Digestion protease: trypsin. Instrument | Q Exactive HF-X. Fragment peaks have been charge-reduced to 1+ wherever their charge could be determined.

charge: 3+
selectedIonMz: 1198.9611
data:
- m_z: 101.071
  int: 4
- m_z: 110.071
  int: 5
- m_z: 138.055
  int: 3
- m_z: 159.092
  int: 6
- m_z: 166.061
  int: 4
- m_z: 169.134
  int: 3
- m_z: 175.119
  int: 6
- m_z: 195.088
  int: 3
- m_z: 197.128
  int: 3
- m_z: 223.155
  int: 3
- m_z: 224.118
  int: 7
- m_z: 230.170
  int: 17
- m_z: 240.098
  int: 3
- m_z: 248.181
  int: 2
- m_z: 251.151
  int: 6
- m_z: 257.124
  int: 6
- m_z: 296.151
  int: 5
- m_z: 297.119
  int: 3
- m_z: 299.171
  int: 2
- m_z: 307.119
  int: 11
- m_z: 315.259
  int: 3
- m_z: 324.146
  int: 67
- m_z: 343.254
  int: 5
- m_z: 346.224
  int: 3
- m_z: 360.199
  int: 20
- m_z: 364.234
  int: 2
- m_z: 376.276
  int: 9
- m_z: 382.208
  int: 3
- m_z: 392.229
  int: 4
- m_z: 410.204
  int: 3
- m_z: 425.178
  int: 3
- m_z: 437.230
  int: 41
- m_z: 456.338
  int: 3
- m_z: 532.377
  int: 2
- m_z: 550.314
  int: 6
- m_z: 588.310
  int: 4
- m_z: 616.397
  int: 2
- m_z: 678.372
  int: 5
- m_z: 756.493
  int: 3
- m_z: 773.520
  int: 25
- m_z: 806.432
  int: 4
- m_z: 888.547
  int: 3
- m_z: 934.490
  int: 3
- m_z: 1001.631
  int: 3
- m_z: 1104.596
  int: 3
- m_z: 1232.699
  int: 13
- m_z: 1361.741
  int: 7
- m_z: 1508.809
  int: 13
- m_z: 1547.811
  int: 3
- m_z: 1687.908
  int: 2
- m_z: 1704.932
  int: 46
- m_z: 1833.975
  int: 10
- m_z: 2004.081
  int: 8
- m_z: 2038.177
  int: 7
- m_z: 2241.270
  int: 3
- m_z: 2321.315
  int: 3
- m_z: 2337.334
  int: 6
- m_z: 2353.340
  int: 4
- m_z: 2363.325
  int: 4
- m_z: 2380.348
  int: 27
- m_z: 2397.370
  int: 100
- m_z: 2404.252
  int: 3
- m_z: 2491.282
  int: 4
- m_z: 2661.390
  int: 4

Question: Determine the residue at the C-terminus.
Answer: The residue is lysine (K).

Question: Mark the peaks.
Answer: 101.071 imm. Q | 110.071 imm. H | 159.092 imm. W | 169.134 internal-PV-CO | 197.128 internal-PV | 223.155 internal-HL-CO | 230.170 tag ion | 251.151 internal-HL | 257.124 internal-QQ | 296.151 a2+ | 299.171 internal-QGL | 324.146 b2+ | 364.234 internal-HLL | 376.276 y1+ | 437.230 b3+ | 532.377 y2+ | 550.314 b4+ | 678.372 b5+ | 756.493 y4-NH3+ | 773.520 y4+ | 806.432 b6+ | 888.547 y5+ | 934.490 b7+ | 1001.631 y6+ | 1104.596 b9+ | 1232.699 y8+ | 1361.741 y9+ | 1508.809 y10+ | 1687.908 y12-NH3+ | 1704.932 y12+ | 1833.975 y13+ | 2004.081 y15+ | 2404.252 y19+ | 2491.282 y20+ | 2661.390 y22+

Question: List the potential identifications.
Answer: WHLLQQQGLSGSQQGLEPVFEAC(+57.02)LDQLRK(+229.16) [0.99]